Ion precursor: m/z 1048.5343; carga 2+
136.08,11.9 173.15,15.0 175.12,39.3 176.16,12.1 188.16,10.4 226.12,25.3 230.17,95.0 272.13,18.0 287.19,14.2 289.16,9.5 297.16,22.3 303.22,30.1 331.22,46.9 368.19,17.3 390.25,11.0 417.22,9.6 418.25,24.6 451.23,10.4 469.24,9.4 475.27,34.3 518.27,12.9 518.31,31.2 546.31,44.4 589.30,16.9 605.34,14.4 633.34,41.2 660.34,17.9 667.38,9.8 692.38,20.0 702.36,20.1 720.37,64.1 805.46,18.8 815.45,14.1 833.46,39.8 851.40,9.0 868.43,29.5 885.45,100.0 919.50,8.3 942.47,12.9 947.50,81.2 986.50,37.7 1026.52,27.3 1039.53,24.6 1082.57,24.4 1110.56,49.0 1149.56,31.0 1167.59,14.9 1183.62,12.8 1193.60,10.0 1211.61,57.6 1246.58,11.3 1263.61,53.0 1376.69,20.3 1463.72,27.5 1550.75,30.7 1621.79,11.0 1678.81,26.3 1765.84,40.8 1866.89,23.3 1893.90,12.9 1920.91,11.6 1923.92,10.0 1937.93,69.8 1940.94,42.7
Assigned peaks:
m/z 136.08: imm(Y)
m/z 175.12: y1
m/z 226.12: internal PQ
m/z 230.17: intact tag
m/z 272.13: y2-NH3
m/z 289.16: y2
m/z 297.16: internal PQA
m/z 303.22: a1
m/z 331.22: b1
m/z 368.19: internal PQAA
m/z 390.25: a2
m/z 417.22: y3
m/z 418.25: b2
m/z 469.24: internal PQAAT
m/z 475.27: b3
m/z 518.27: y4
m/z 518.31: a4
m/z 546.31: b4
m/z 589.30: y5
m/z 605.34: a5
m/z 633.34: b5
m/z 660.34: y6
m/z 692.38: a6
m/z 702.36: b6-H2O
m/z 720.37: b6
m/z 805.46: a7
m/z 815.45: b7-H2O
m/z 833.46: b7
m/z 868.43: y8-NH3
m/z 885.45: y8
m/z 919.50: a8
m/z 947.50: b8
m/z 986.50: y9
m/z 1039.53: p-H2O++
m/z 1082.57: a9
m/z 1110.56: b9
m/z 1149.56: y10
m/z 1183.62: a10
m/z 1193.60: b10-H2O
m/z 1211.61: b10
m/z 1246.58: y11-NH3
m/z 1263.61: y11
m/z 1376.69: y12
m/z 1463.72: y13
m/z 1550.75: y14
m/z 1621.79: y15
m/z 1678.81: y16
m/z 1765.84: y17
Candidate sequences: {"(tmt)-TSGASSINYTPQAATQNR": "confident"}
Mods: a TMT 6/10/11-plex tag on the N-terminus; Formula: C84[13C]4H143N26[15N]O32; Theoretical neutral mass: 2095.0497 Da; Backbone bonds with an ion: 16 of 17; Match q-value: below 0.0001; Protein match: Protein mesh (mesh, Q0KHY3); Residues: 1379-1396; Organism: Drosophila melanogaster; Measured neutral mass: 2095.054 Da; Residues whose order the peaks leave open: P11-Q12

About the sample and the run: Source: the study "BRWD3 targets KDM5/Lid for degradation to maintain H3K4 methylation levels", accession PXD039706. The sample under study is from Drosophila melanogaster. Experimental condition: material: embryos; time: 18-24 h after egg laying; extract: anti-HA immunoprecipitation; mixed conditions: BRWD3-HA IP and Oregon-R control IP, 3 replicates each. Enzymatic digestion was performed using trypsin. Instrument: Orbitrap Fusion; fragmentation: HCD.